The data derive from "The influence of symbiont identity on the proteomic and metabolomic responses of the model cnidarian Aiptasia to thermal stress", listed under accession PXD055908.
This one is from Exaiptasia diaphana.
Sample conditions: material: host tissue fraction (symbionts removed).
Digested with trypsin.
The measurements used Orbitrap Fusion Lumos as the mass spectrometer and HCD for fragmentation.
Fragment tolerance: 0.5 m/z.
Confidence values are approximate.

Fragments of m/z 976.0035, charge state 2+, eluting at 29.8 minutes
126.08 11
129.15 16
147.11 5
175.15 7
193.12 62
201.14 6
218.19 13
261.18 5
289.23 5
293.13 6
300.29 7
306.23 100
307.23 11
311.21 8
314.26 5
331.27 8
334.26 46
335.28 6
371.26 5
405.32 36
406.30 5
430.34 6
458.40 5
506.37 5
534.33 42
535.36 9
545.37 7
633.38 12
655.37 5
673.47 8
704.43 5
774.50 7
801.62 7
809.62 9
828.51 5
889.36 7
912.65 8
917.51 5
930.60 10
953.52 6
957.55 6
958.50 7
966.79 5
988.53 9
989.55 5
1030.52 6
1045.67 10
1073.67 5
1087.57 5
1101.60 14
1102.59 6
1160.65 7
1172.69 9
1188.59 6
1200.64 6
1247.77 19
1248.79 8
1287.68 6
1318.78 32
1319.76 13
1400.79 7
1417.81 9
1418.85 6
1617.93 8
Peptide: (cam)-YLAEVASDDEKKDVIAK, 75%
Precursor neutral mass: 1949.992 Da
What each peak is: 129.15 is y1-H2O, 147.11 is y1, 193.12 is a1, 201.14 is y2-NH3, 218.19 is y2, 306.23 is a2, 314.26 is y3-NH3, 331.27 is y3, 334.26 is b2, 405.32 is b3, 406.30 is b3+i, 430.34 is y4, 506.37 is a4, 534.33 is b4, 535.36 is b4+i, 545.37 is y5, 633.38 is b5, 673.47 is y6, 704.43 is b6, 801.62 is y7, 809.62 is y15²⁺, 912.65 is y8-H2O, 930.60 is y8, 1045.67 is y9, 1160.65 is y10, 1247.77 is y11, 1248.79 is y11+i, 1318.78 is y12, 1319.76 is y12+i, 1400.79 is y13-NH3, 1417.81 is y13, 1418.85 is y13+i, 1617.93 is y15